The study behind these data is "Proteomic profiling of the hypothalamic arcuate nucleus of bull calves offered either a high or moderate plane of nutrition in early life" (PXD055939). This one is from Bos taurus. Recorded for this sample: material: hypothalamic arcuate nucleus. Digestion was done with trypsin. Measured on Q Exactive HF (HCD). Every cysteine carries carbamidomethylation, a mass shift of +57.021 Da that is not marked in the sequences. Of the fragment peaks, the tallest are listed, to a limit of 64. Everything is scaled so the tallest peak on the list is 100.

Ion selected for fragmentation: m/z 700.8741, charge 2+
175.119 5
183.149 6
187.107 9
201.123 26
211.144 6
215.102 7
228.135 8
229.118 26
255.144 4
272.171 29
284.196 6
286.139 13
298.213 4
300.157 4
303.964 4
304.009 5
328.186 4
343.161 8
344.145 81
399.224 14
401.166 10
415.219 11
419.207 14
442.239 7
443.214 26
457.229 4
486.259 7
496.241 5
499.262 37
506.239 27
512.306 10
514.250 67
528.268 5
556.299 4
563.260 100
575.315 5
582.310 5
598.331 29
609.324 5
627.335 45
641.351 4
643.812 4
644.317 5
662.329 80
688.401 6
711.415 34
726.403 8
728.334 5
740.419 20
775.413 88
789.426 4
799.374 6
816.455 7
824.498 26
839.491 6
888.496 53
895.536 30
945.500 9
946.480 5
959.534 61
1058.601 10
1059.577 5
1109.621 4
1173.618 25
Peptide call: VQDLEQLIESAR
Match confidence: 90%
Modified residues: none; Chemical formula: C59H101N17O22; Calculated mass: 1399.7307 Da; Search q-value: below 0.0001; Source protein: Small G protein signaling modulator 1 (SGSM1, A0A3Q1LYT9); Location: 106-117; Protein's organism: Bos taurus; Precursor neutral mass: 1399.734 Da; Residues whose order the peaks leave open: V1-Q2, I8-A11
Annotation: [(1173.618, "y10"), (945.500, "y8"), (343.161, "b3"), (228.135, "b2"), (816.455, "y7"), (688.401, "y6"), (575.315, "y5"), (175.119, "y1")]